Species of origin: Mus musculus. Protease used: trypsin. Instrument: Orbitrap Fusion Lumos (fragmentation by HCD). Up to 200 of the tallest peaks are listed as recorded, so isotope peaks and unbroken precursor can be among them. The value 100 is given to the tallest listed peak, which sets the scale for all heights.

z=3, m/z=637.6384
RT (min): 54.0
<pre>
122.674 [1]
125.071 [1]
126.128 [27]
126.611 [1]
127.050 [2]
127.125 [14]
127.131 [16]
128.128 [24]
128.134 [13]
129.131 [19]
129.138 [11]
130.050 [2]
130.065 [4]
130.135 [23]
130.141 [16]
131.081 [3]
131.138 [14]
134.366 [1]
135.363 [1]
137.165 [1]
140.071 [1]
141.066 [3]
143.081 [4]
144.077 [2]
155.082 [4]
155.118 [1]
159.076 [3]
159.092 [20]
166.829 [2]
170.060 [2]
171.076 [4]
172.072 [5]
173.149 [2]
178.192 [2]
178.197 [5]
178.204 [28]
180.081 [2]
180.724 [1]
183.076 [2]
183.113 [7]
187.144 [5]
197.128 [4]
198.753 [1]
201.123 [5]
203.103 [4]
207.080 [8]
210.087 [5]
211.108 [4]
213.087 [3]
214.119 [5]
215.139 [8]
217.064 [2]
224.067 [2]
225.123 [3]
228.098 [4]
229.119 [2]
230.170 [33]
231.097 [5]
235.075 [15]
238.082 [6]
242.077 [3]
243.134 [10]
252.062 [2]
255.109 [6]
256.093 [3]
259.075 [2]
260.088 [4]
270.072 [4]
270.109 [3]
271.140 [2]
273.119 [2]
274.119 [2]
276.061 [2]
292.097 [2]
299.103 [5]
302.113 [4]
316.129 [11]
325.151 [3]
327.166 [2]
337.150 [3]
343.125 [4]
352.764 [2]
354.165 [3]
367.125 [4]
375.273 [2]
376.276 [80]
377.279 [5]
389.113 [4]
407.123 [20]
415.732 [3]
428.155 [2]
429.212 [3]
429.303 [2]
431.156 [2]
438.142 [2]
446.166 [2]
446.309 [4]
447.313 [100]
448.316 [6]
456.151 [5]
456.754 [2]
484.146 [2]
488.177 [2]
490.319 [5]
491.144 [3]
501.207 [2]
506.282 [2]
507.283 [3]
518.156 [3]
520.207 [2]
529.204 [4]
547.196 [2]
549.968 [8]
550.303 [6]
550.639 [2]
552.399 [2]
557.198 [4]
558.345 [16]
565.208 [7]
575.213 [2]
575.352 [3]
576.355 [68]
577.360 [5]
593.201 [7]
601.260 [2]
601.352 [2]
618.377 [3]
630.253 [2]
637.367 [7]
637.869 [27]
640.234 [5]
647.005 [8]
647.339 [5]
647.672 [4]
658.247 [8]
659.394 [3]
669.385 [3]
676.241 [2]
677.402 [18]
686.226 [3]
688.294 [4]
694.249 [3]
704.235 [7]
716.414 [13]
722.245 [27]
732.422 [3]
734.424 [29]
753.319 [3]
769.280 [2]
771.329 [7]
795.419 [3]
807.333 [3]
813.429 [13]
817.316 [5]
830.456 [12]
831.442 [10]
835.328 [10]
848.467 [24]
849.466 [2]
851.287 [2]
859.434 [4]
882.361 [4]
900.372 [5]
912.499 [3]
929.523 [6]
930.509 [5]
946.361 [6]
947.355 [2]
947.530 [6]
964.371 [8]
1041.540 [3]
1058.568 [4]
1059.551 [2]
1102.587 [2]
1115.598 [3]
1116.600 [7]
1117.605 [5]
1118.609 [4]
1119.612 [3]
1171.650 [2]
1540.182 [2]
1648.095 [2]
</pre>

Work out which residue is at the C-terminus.
The residue is lysine (K).

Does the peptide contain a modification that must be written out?
Yes, the peptide is modified: oxidation on M1 and a TMT 6/10/11-plex tag on K15.

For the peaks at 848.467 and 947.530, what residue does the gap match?
A residue mass of 99.068, that of valine (V), matches the observed gap of 99.063.

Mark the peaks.
376.276 y1 +K[TMT6plex], 447.313 y2 +A, 576.355 y3 +E, 677.402 y4 +T, 734.424 y5 +G, 848.467 y6 +N, 947.530 y7 +V, 235.075 b2 +M[Oxidation]S, 292.097 b3 +G, 407.123 b4 +D, 593.201 b5 +W, 722.245 b6 +E, 835.328 b7 +L, 964.371 b8 +E, 429.303 y2-H2O, 558.345 y3-H2O, 659.394 y4-H2O, 716.414 y5-H2O, 830.456 y6-H2O, 831.442 y6-NH3, 415.732 y6-H2O²⁺, 929.523 y7-H2O, 930.509 y7-NH3, 1058.568 y8-H2O, 1059.551 y8-NH3, 1171.650 y9-H2O, 171.076 b2-CH4SO, 217.064 b2-H2O, 228.098 b3-CH4SO, 343.125 b4-CH4SO, 389.113 b4-H2O, 529.204 b5-CH4SO, 658.247 b6-CH4SO, 704.235 b6-H2O, 771.329 b7-CH4SO, 817.316 b7-H2O, 900.372 b8-CH4SO, 946.361 b8-H2O, 207.080 a2, 565.208 a5, 694.249 a6, 807.333 a7, 131.081 int(GT-CO), 141.066 int(GT-H2O), 144.077 int(NG-CO), 159.076 int(GT), 172.072 int(NG), 201.123 int(EV-CO), 203.103 int(TE-CO), 211.108 int(EV-H2O), 213.087 int(TE-H2O), 214.119 int(VN), 215.139 int(EL-CO), 225.123 int(EL-H2O), 229.119 int(EV), 231.097 int(TE), 242.077 int(SGD-H2O), 243.134 int(EL), 255.109 int(NGT-H2O), 260.088 int(SGD), 271.140 int(VNG), 273.119 int(NGT), 274.119 int(DW-CO), 302.113 int(DW), 316.129 int(WE), 429.212 int(WEL), 431.156 int(DWE), 446.166 int(SGDW), 488.177 int(GDWE), 159.092 imm(W), 230.170 whole tag, 126.128 reporter, 127.125 reporter, 127.131 reporter, 128.128 reporter, 128.134 reporter, 129.131 reporter, 129.138 reporter, 130.135 reporter, 130.141 reporter, 131.138 reporter, 377.279 y1 isotope, 448.316 y2 isotope, 577.360 y3 isotope, 849.466 y6 isotope

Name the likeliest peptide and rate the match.
M[Oxidation]SGDWELEVNGTEAK[TMT6plex]
Confidence in the match: confident

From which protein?
Complement component 1 Q subcomponent-binding protein, mitochondrial (C1qbp, O35658), residues 102 to 116.

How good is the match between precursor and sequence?
Theoretical m/z = 637.6383, thus error = +0.2 ppm.

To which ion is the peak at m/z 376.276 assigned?
m/z 376.276 = y1; the last residue (K), charge 1+.